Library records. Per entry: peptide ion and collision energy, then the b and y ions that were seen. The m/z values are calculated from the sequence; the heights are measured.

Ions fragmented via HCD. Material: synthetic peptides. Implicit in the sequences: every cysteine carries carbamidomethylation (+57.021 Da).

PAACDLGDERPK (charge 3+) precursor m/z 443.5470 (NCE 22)
147.11	5	y1
169.10	16	b2
200.64	4	y3^2
240.13	7	b3
244.17	8	y2
265.16	28	y4^2
322.67	10	y5^2
351.18	27	y6^2
400.16	6	b4
407.72	71	y7^2
465.24	4	y8^2
515.19	100	b5
529.31	10	y4
543.24	9	b10^2
545.25	8	y9^2
580.77	66	y10^2
591.76	4	b11^2
616.29	66	y11^2
628.28	6	b6
644.34	18	y5
701.36	57	y6
800.32	10	b8

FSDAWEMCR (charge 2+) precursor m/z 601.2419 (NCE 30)
175.12	22	y1
235.11	29	b2
335.15	13	y2
350.13	47	b3
391.16	4	y5^2
421.17	13	b4
466.19	37	y3
595.23	81	y4
607.25	5	b5
736.29	1	b6
781.31	100	y5
852.35	53	y6
967.38	83	y7
1054.41	49	y8

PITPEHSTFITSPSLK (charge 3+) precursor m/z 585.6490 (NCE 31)
147.11	15	y1
211.14	41	b2
260.20	6	y2
312.19	20	b3
338.18	14	b6^2
347.23	2	y3
381.69	14	b7^2
432.22	7	b8^2
444.28	34	y4
505.75	7	b9^2
531.31	17	y5
538.29	9	b5
562.29	1	b10^2
609.33	28	y11^2
612.82	2	b11^2
632.36	47	y6
673.85	5	y12^2
675.35	2	b6
704.86	5	b13^2
722.38	49	y13^2
745.45	31	y7
772.90	100	y14^2
829.44	10	y15^2
863.43	4	b8
892.51	29	y8
993.56	25	y9
1010.49	6	b9
1080.59	32	y10
1217.65	7	y11

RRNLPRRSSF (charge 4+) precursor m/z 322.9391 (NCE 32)
157.11	48	b2^2
166.09	100	y1
214.13	95	b3^2
253.12	17	y2
265.17	55	b6^3
270.67	100	b4^2
313.21	8	b2
317.20	52	b7^3
319.20	8	b5^2
346.21	60	b8^3
375.21	88	y6^2
378.22	9	y9^3
397.25	26	b6^2
431.75	36	y7^2
488.77	33	y8^2
496.25	13	y4
518.82	8	b8^2
637.39	7	b5

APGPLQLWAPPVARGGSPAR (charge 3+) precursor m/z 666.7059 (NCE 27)
169.10	6	b2
175.12	9	y1
226.12	4	b3
386.21	2	y8^2
436.26	5	b5
532.80	45	y11^2
564.31	8	b6
568.32	40	y12^2
661.36	100	y13^2
677.40	10	b7
717.90	55	y14^2
727.92	4	b14^2
781.93	29	y15^2
838.47	6	y16^2
863.48	5	b8
887.00	9	y17^2
912.50	3	b19^2
915.51	41	y18^2
934.51	6	b9

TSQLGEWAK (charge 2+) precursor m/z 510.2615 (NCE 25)
147.11	38	y1
189.09	40	b2
317.15	17	b3
404.23	21	y3
416.22	30	y7^2
430.23	18	b4
533.27	12	y4
590.29	100	y5
703.38	75	y6
831.44	46	y7
918.47	17	y8

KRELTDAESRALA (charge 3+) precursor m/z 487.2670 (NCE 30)
203.14	9	y2
207.63	2	b3^2
259.16	1	y5^2
264.17	8	b4^2
274.18	1	y3
285.20	3	b2
314.69	21	b5^2
323.68	3	y6^2
359.20	7	y7^2
372.21	100	b6^2
407.72	35	b7^2
416.71	1	y8^2
430.28	10	y4
467.24	2	y9^2
472.25	23	b8^2
515.76	2	b9^2
517.31	99	y5
527.33	10	b4
593.81	8	b10^2
629.33	31	b11^2
646.35	61	y6
666.35	5	y12^2
685.87	22	b12^2
717.39	41	y7
743.40	16	b6
814.44	8	b7
832.42	23	y8
933.46	3	y9
943.48	1	b8

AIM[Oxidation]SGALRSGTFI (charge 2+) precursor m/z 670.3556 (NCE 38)
132.10	14	y1
185.13	46	b2
279.17	21	y2
332.16	19	b3
408.72	1	b8^2
476.22	1	b5
480.75	2	b10^2
524.27	1	y5
547.25	2	b6
680.37	20	y6
793.46	20	y7
816.44	2	b8
864.49	15	y8
921.52	52	y9
960.49	5	b10
1008.55	100	y10
1061.54	5	b11
1155.58	10	y11
1208.61	1	b12